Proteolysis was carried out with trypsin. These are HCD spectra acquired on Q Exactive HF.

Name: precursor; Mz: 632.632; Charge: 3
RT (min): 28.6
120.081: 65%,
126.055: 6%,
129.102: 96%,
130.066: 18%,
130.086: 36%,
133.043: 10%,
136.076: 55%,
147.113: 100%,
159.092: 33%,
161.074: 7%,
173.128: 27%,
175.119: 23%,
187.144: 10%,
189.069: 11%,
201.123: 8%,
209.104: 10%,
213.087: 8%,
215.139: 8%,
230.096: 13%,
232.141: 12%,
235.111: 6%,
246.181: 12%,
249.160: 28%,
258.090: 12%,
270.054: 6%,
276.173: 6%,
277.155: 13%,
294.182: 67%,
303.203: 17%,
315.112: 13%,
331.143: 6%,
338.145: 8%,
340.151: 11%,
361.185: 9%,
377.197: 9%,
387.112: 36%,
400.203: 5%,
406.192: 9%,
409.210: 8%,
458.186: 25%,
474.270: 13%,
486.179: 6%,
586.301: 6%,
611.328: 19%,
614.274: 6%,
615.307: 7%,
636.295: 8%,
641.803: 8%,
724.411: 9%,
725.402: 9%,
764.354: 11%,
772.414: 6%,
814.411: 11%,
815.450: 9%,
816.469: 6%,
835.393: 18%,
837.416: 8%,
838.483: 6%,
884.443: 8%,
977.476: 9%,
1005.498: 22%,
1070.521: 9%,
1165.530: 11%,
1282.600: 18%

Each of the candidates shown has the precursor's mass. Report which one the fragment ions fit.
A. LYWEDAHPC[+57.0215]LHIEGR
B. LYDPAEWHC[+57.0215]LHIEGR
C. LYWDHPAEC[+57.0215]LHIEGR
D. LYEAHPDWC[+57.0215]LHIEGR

It is D, LYEAHPDWC[+57.0215]LHIEGR. Matched fragment ions of the b and y series: 8 for A, 8 for B, 8 for C and 11 for D.

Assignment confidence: confident
Interpreted peaks: 133.043 -> Imm-C(cam) | 136.076 -> Imm-Y | 159.092 -> Imm-W | 175.119 -> y1 | 232.141 -> y2 | 249.160 -> a2 | 277.155 -> b2 | 338.145 -> internal EAH | 361.185 -> y3 | 474.270 -> y4 | 611.328 -> y5 | 641.803 -> y10^2 | 724.411 -> y6 | 884.443 -> y7 | 1070.521 -> y8 | 1282.600 -> y10